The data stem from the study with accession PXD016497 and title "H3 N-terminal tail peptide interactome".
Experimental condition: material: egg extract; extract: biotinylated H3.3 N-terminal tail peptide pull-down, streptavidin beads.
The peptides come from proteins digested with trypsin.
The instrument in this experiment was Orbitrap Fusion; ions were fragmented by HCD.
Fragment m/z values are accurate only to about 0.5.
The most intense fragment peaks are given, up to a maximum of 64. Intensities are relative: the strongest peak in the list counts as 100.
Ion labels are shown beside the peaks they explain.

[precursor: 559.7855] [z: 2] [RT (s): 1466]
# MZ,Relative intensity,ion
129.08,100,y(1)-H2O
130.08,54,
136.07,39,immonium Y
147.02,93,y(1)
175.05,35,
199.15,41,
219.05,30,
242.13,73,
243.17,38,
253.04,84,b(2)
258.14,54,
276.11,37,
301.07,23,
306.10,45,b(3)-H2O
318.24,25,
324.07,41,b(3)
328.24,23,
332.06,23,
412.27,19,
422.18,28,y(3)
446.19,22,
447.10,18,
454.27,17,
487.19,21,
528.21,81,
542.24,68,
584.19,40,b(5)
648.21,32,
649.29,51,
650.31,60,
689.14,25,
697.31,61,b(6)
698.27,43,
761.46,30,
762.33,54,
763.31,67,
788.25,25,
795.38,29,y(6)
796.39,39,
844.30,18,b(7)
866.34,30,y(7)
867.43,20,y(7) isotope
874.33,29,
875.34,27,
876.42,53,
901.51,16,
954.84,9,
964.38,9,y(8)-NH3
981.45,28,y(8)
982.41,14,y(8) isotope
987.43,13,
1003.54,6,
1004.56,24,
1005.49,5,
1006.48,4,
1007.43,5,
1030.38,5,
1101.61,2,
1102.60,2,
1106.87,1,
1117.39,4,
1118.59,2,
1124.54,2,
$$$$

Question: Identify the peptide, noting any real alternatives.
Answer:
1. HDAPYLFQK 0.99

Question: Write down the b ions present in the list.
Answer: b2, b3, b5, b6 and b7.

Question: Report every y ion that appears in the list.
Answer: y1, y3, y6, y7 and y8.